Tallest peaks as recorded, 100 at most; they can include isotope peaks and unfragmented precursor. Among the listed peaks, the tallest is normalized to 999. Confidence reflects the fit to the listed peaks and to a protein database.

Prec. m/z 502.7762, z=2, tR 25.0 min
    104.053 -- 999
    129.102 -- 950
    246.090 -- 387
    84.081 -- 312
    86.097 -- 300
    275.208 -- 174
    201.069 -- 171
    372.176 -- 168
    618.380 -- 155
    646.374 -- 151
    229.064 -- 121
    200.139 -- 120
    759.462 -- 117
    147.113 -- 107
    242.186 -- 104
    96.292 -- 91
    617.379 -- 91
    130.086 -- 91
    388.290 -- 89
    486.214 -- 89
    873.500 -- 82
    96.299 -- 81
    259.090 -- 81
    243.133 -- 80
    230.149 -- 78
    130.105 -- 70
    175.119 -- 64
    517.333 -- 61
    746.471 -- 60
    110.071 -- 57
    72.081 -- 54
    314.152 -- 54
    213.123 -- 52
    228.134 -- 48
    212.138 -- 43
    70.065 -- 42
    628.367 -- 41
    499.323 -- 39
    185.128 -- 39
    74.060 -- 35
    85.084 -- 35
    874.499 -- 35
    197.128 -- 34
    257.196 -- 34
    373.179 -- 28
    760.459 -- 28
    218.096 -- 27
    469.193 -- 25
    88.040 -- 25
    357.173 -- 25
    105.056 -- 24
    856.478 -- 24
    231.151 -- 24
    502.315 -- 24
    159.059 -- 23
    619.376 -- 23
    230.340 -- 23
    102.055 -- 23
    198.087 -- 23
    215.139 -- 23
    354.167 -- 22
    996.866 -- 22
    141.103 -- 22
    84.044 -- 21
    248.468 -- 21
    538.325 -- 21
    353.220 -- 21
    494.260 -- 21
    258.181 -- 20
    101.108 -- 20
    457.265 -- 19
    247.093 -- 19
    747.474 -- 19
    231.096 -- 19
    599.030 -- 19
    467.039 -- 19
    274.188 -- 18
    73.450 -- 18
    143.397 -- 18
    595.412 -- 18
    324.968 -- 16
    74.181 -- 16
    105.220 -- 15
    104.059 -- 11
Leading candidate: MNIEELKK
P(correct): 0.99
Elemental formula: C43H77N11O14S | Mass error: +0.6 ppm | Intensity explained: 74% | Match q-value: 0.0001 | Protein: Protein GnsA (gnsA, P0AC92) | Observed mass: 1003.538 Da | Residues whose order the peaks leave open: none
Peak assignments:
84.04,imm E-H2O
84.08,imm K-NH3
85.08,imm K-NH3 iso1
86.10,imm L/I
101.11,imm K
102.06,imm E
104.05,imm M
105.06,imm M iso1
129.10,y1-H2O
130.09,y1-NH3
130.11,y1-H2O iso1
147.11,y1
200.14,NI-CO internal
215.14,IE-CO internal
218.10,a2
228.13,NI internal
229.06,b2-NH3
231.10,EE-CO internal
242.19,LK internal
243.13,IE internal
246.09,b2
247.09,b2 iso1
257.20,y2-H2O
258.18,y2-NH3
259.09,EE internal
275.21,y2
354.17,IEE-H2O internal
372.18,IEE internal
373.18,IEE internal iso1
388.29,y3
494.26,parent-NH3^2
499.32,y4-H2O
517.33,y4
628.37,y5-H2O
646.37,y5
759.46,y6
760.46,y6 iso1
856.48,y7-NH3
873.50,y7
874.50,y7 iso1

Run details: Species: Escherichia coli. The peptides result from digestion with trypsin. Spectra from Q Exactive, fragmentation method HCD.